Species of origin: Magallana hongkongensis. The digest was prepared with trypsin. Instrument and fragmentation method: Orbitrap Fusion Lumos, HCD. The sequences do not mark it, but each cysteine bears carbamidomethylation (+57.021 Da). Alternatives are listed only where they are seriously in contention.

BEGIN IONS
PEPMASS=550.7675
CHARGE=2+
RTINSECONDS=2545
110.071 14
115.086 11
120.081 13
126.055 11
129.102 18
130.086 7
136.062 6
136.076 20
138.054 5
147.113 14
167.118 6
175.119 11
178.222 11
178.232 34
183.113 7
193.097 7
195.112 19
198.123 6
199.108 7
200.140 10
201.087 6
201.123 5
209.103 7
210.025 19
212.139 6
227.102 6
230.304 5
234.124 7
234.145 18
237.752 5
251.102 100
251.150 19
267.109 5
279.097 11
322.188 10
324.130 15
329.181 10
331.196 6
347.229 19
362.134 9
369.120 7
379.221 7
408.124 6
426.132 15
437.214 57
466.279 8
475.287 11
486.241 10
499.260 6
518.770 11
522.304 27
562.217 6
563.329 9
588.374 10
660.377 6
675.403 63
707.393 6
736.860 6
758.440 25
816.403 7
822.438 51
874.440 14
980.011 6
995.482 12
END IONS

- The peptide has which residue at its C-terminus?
  It is lysine (K).

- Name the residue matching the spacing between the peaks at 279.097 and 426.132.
  The residue mass of methionine (M) with oxidation is 147.035, which matches the gap of 147.035.

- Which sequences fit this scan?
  {"DYM[Oxidation]SLQLSK": "99%"}

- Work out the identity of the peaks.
  147.113 (y1+), 234.145 (y2+), 347.229 (y3+), 475.287 (y4+), 588.374 (y5+), 675.403 (y6+), 822.438 (y7+), 279.097 (b2+), 426.132 (b3+), 129.102 (y1-H2O+), 130.086 (y1-NH3+), 758.440 (y7-CH4SO+), 362.134 (b3-CH4SO+), 408.124 (b3-H2O+), 251.102 (a2+), 518.770 (parent-CH4SO++), 329.181 (int SLQ), 136.076 (Imm-Y)

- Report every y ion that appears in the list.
  y1, y2, y3, y4, y5, y6 and y7.

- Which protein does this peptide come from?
  Uncharacterized protein (A0A8W8L0A8, Magallana gigas), residues 146 to 154.